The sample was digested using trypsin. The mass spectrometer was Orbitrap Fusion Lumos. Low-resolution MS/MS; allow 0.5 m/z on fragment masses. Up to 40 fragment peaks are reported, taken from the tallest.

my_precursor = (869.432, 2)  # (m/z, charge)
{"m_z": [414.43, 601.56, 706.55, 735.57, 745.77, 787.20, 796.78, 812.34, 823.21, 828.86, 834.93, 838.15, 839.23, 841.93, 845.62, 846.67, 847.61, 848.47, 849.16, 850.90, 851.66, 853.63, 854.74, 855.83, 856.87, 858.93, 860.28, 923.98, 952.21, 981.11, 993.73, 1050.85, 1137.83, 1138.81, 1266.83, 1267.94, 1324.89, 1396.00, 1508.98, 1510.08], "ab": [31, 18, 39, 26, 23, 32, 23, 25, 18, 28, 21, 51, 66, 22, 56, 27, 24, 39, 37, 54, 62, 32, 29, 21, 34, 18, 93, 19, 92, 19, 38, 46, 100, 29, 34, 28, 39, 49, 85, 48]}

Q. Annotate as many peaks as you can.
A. y4 = 414.43 | y7 +YAS = 735.57 | y9 +EE = 993.73 | y10 +G = 1050.85 | y11 +S = 1137.83 | y12 +E = 1266.83 | y13 +E = 1396.00 | y14 +L = 1508.98 | b5 = 601.56 | b7 +SG = 745.77 | b12 = 1324.89 | b15(2+) +PAV = 796.78 | y11 M+1 = 1138.81 | y12 M+1 = 1267.94 | y14 M+1 = 1510.08

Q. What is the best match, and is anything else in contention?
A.
1) TKLEESGEEYASPAVK, 99%